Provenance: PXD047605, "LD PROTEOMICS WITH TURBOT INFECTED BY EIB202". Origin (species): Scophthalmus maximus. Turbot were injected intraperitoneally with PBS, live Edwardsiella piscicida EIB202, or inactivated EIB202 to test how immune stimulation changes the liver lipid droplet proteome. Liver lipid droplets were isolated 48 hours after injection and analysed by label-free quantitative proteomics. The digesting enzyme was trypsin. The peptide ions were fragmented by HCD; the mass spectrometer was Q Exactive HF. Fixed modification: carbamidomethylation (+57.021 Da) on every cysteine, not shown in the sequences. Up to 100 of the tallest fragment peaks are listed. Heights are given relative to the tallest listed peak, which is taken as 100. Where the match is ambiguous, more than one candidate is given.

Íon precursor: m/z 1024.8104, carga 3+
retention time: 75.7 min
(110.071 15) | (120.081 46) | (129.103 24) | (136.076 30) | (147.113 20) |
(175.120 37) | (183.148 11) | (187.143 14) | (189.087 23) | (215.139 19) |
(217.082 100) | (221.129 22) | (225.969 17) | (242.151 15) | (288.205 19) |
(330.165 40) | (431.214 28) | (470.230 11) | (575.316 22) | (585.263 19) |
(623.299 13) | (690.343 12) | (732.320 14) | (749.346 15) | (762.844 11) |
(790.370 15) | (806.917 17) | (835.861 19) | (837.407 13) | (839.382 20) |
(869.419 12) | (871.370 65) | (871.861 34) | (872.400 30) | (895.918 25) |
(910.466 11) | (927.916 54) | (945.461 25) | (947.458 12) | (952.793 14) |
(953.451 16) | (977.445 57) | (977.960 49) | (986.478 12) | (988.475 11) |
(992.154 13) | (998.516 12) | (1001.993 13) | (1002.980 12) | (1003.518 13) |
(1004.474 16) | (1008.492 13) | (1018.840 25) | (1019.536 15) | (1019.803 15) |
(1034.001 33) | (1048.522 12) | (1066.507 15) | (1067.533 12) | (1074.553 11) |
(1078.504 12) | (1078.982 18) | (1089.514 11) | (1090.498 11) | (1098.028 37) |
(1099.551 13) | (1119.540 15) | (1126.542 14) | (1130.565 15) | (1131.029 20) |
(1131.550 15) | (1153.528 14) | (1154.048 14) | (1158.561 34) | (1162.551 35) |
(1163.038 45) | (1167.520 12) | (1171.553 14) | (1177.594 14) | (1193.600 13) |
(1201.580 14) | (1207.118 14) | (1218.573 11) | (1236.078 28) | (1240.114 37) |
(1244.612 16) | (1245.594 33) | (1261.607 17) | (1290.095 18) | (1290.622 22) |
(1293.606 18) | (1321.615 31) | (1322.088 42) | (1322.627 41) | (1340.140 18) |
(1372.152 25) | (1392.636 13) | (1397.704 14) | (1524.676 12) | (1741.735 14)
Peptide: SELTGNFEQLVIAMM(+15.99)M(+15.99)SPSHFDASELR
Posterior probability: 55%
Runners-up: SELTGNFEQLVIAM(+15.99)MM(+15.99)SPSHFDASELR (prob. 40%); SELTGNFEQLVIAM(+15.99)M(+15.99)MSPSHFDASELR (prob. 5%)
The fragments leave the site open.
Precursor neutral mass: 3071.409 Da
What each peak is for the leading candidate: 175.120 (y1+), 288.205 (y2+), 575.316 (y5+), 690.343 (y6+), 837.407 (y7+), 1158.561 (y10+), 1245.594 (y11+), 623.299 (y11++), 1392.636 (y12+), 835.861 (y14++), 1741.735 (y15+), 871.370 (y15++), 927.916 (y16++), 977.445 (y17++), 1034.001 (y18++), 1098.028 (y19++), 1162.551 (y20++), 1236.078 (y21++), 1321.615 (y23++), 1372.152 (y24++), 952.793 (y25+++), 217.082 (b2+), 330.165 (b3+), 431.214 (b4+), 749.346 (b7+), 1119.540 (b10+), 895.918 (y16-CH4SO++), 1001.993 (y18-CH4SO++), 1089.514 (y19-NH3++), 1153.528 (y20-H2O++), 1154.048 (y20-NH3++), 1340.140 (y24-CH4SO++), 470.230 (b5-H2O+), 585.263 (b6-NH3+), 732.320 (b7-NH3+), 1201.580 (b11-NH3+), 189.087 (a2+), 187.143 (int(LT-CO)), 215.139 (int(LT)), 242.151 (int(QL)), 110.071 (Imm-H), 120.081 (Imm-F)